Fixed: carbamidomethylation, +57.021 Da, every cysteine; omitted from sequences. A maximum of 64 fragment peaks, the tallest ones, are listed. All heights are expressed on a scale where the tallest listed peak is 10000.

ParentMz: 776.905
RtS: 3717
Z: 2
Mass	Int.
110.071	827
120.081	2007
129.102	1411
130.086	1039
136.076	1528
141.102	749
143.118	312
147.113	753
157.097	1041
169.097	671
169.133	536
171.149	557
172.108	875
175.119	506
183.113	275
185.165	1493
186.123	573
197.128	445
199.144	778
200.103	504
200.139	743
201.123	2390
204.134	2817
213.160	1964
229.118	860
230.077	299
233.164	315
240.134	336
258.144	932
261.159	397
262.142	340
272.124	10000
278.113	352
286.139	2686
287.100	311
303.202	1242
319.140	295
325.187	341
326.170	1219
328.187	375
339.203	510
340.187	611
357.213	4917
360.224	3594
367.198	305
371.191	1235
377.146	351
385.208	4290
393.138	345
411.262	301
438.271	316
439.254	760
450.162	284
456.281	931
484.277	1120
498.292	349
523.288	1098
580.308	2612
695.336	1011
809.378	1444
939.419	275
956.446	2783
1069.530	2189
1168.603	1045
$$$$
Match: no peptide assigned
Observed mass: 1551.795 Da

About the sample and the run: The sample was taken from Escherichia coli. The digest was prepared with trypsin. Mass spectrometer Q Exactive, fragmentation HCD.